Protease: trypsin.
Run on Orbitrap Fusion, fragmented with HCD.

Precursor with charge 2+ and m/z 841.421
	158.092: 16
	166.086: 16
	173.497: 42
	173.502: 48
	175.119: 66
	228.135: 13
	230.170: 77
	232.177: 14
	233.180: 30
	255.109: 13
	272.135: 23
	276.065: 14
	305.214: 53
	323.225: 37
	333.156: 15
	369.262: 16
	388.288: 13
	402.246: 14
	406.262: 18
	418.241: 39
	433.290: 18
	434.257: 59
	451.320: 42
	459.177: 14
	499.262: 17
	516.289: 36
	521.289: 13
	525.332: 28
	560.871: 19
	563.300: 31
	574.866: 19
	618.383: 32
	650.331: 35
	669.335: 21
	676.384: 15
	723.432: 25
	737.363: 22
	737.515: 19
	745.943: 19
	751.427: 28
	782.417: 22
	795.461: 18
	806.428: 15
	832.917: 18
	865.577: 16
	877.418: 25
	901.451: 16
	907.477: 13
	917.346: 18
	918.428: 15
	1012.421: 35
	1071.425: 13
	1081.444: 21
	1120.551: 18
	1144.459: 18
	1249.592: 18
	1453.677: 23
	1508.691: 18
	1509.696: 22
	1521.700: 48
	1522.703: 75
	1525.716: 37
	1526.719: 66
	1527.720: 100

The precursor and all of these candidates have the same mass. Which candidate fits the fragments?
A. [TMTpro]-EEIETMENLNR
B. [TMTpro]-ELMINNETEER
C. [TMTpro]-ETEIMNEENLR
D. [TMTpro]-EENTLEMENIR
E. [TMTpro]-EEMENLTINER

A

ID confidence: 0.99
Assignments: 175.119 -> y1; 402.246 -> y3; 516.289 -> y4; 877.418 -> y7; 434.257 -> b1; 563.300 -> b2; 676.384 -> b3; 158.092 -> y1-NH3; 272.135 -> y2-NH3; 499.262 -> y4-NH3; 406.262 -> a1; 832.917 -> p-NH3++; 305.214 -> intact tag